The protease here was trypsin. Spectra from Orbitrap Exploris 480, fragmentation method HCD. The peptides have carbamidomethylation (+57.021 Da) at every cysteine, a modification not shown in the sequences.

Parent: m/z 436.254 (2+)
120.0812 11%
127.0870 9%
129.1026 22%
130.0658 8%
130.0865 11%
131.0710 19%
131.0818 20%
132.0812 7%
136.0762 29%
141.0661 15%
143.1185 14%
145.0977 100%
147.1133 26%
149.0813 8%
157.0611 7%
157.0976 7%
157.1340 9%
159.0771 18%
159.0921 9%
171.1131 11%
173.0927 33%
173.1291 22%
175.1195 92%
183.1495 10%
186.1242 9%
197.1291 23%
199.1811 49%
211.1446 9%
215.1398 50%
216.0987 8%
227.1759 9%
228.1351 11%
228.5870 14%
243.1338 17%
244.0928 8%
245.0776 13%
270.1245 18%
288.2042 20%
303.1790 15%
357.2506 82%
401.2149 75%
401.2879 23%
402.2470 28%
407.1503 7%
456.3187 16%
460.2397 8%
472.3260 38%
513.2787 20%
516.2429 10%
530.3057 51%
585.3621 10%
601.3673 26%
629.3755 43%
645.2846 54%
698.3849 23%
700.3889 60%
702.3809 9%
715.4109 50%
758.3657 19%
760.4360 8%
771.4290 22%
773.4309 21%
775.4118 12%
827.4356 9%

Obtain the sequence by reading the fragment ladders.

The precursor's neutral mass is 870.493 Da, given m/z 436.254 and charge 2+.

y ions, from the C-terminus, starting at water plus a proton (19.018):
y1 175.1195: +156.1017 = R
y2 303.1790: +128.0595 = Q
y3 402.2470: +99.0680 = V
y4 530.3057: +128.0587 = Q
y5 629.3755: +99.0698 = V
MH+ minus the last y ion: 242.13 = possibly E + L/I, or K + N

Together the steps give [242.13 Da]VQVQR, with each open stretch written as its mass.

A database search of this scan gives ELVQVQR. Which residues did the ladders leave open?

The gap of 242.13 is EL, calculated 242.127.
The whole peptide comes to 870.492 Da, against 870.493 measured.

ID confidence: confident
Explained peaks: 175.1195 (y1); 215.1398 (a2); 243.1338 (b2); 303.1790 (y2); 402.2470 (y3); 513.2787 (y4-NH3); 530.3057 (y4); 629.3755 (y5)